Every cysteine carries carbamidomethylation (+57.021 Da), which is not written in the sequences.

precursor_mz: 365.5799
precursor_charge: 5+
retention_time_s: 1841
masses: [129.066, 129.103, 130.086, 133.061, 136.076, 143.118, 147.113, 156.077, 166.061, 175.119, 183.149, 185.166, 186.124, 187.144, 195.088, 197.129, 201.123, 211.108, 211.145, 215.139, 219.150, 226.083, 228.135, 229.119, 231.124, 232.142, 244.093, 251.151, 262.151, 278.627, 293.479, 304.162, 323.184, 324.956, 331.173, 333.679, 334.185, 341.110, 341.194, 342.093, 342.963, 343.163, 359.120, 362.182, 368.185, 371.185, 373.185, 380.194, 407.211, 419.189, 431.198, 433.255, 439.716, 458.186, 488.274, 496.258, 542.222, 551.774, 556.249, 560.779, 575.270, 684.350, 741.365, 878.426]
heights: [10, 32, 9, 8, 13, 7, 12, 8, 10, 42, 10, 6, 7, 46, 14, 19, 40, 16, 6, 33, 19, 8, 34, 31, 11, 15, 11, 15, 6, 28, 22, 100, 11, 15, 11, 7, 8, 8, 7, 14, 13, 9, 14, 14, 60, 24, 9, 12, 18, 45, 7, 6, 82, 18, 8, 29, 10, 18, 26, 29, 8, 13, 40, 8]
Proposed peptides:
* VQDDFVEIHGKHN[+0.9840]ER | 0.99
Mods: deamidation on N13
Elemental formula: C78H118N24O27
Bonds covered: 13 of 14
From protein: Alpha-crystallin A chain (CRYAA, P02489)
Position in protein: 89-103
Organism: Homo sapiens
Explained peaks: y2 (304.162), y7^2+ (439.716), y3 (419.189), y1 (175.119), internal VE-CO (201.123), y6 (741.365), b2 (228.135), internal VE (229.119), y9^2+ (560.779), y8^2+ (496.258), y4^2+ (278.627), y4 (556.249), y6^2+ (371.185), y7^3+ (293.479), b4 (458.186), y9-H2O^2+ (551.774), y10^3+ (407.211), b2-NH3 (211.108), internal IH (251.151), internal HG (195.088), internal QDD (359.120), y6-H2O^2+ (362.182), y5 (684.350), internal EIH (380.194), internal HGK (323.184), internal QD (244.093), y8^3+ (331.173), b3 (343.163), y7 (878.426), y7-NH3^2+ (431.198), internal GK (186.124)

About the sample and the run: Organism of origin: Homo sapiens. The study quantifies dehydroalanine and dehydrobutyrine modifications on human lens proteins as a function of donor age and age-related nuclear cataract. Lenses from donors of different age groups, with or without cataract, were dissected into regions and fractionated by solubility before label-free proteomics. Recorded for this sample: material: lens fiber cells; extract: urea-insoluble fraction; lens region: outer nucleus. The digesting enzyme was trypsin. The peptide ions were fragmented by HCD; the mass spectrometer was Q Exactive.